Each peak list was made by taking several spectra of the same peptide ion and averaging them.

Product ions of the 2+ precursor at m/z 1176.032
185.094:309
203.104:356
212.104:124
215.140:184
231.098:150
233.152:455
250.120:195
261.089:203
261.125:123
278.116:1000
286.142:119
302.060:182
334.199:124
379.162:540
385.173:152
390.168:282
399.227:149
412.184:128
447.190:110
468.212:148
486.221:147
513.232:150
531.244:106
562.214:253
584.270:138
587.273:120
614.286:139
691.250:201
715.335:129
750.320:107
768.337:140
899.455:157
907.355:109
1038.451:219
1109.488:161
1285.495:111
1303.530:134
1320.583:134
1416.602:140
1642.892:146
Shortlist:
1) NYTPYEGDESFLAGATEATTTL | 0.90
Protein match: Formate acetyltransferase 1 (pflB, P09373)
Location: 33-54
Annotation:
* 185.094 = internal-TT-18
* 203.104 = internal-TT
* 215.140 = y2-18
* 231.098 = internal-TE
* 233.152 = y2
* 250.120 = a2
* 261.089 = b2-17
* 261.125 = internal-PY
* 278.116 = b2
* 334.199 = y3
* 379.162 = b3
* 390.168 = internal-PYE
* 447.190 = internal-PYEG
* 562.214 = internal-PYEGD
* 750.320 = b6-18
* 768.337 = b6
* 1285.495 = b11-18
* 1303.530 = b11
* 1416.602 = b12

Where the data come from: Organism of origin: Escherichia coli. Fragmentation = HCD.